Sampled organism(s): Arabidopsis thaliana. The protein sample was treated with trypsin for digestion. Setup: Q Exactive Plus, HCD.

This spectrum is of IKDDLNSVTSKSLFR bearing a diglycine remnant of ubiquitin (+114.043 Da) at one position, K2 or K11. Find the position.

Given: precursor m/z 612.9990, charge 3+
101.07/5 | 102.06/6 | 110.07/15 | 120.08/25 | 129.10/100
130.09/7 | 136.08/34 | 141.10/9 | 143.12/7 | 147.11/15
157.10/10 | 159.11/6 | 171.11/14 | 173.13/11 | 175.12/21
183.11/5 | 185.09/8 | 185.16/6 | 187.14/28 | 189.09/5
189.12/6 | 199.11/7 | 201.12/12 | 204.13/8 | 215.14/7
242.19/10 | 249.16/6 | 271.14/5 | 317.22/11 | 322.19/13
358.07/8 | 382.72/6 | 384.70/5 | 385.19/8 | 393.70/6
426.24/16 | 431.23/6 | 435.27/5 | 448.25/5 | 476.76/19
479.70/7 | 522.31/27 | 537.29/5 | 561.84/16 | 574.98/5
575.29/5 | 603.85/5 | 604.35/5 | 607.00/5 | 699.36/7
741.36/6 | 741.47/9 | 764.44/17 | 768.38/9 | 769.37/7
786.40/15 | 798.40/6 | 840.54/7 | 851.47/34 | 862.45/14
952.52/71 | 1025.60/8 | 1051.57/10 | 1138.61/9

K11 is the modified position, so the peptide reads IKDDLNSVTSK[+114.0429]SLFR. A fit to y7²⁺ at 476.76, y6 at 851.47 and y7 at 952.52 is obtained with K11 and not with K2.

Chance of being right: 0.99
Identified fragments: 952.52 y7; 851.47 y6; 522.31 y4; 120.08 immonium F; 175.12 y1; 476.76 y7²⁺; 764.44 y5; 426.24 y6²⁺; 786.40 b7; 862.45 y14²⁺; 322.19 y2; 201.12 internal VT; 173.13 internal VT-CO; 242.19 b2; 1051.57 y8; 768.38 b7-H2O; 1138.61 y9; 385.19 b7-NH3²⁺; 699.36 b6; 769.37 b7-NH3; 798.40 y13²⁺; 393.70 b7²⁺; 382.72 y5²⁺; 431.23 internal TSK[+114.0429]; 384.70 b7-H2O²⁺; 435.27 y3; 607.00 parent-H2O³⁺; 183.11 internal VT-H2O; 189.09 internal TS